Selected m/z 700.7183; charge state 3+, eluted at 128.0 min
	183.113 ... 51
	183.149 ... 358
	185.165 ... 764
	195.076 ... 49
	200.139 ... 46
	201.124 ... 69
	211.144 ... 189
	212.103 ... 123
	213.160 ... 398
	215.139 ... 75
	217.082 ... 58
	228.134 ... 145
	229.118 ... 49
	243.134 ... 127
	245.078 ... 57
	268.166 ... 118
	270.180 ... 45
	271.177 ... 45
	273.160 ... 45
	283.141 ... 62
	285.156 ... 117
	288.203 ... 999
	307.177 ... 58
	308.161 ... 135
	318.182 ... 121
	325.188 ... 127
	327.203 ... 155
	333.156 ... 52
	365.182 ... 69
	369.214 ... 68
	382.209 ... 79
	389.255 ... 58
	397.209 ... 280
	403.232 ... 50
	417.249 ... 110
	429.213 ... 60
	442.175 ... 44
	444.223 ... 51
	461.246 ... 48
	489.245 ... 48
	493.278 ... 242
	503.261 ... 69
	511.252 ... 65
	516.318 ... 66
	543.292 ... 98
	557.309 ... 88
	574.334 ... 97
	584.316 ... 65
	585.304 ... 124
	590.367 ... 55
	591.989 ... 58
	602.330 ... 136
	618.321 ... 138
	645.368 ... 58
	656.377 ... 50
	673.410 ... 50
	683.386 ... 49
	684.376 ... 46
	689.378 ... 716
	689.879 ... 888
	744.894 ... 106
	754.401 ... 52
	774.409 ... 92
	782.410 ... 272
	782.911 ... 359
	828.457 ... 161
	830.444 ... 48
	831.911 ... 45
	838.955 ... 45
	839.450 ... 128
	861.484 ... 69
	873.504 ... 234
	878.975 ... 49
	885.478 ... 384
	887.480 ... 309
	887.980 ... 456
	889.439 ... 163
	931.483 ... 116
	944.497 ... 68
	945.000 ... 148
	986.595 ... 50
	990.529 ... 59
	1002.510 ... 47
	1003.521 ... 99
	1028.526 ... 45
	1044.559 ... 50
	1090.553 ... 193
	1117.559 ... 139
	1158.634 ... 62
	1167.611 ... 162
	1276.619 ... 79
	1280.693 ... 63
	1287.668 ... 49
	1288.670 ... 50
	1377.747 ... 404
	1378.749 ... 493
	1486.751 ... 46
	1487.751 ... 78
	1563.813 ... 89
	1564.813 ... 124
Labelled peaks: 288.203 (y2); 403.232 (y3); 618.321 (y5); 828.457 (y7); 885.478 (y8); 1167.611 (y11); 1280.693 (y12); 1377.747 (y13); 689.378 (y13++); 1563.813 (y15); 782.410 (y15++); 838.955 (y16++); 887.480 (y17++); 591.989 (y17+++); 944.497 (y18++); 213.160 (b2); 327.203 (b3); 271.177 (y2-NH3); 744.894 (y14-H2O++); 830.444 (y16-NH3++); 185.165 (a2); 268.166 (internal PLG); 283.141 (internal D(-18.01)GK); 308.161 (internal PID(-18.01)); 325.188 (internal INP); 365.182 (internal PID(-18.01)G); 382.209 (internal NPLG); 397.209 (internal PLGE); 493.278 (internal PID(-18.01)GK); 689.879 (y13++ isotope); 782.911 (y15++ isotope); 887.980 (y17++ isotope); 945.000 (y18++ isotope); 1378.749 (y13 isotope); 1564.813 (y15 isotope)
Peptide: VINPLGEPID(-18.01)GKGPINTDIR
ID confidence: very likely, 90%
Mods: dehydration on D10; Mass error: -2.1 ppm; Explained intensity: 62%; Backbone bonds with an ion: 12 of 19; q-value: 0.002; Source protein: ATP synthase subunit alpha (atpA, Q8KAW8); Residues: 109-128; Organism: Chlorobaculum tepidum; Observed mass: 2099.133 Da; Stretches of unproven order: V1-I2, G6-E7, D10-K12, P14-I15, N16-T17, I19-R20

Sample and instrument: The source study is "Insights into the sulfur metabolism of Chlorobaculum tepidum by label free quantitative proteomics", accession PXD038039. Species sampled: Chlorobaculum tepidum TLS. Sample details: material: whole cell lysate; time: 20 hours post incubation. Digestion: trypsin. Frag. method: HCD.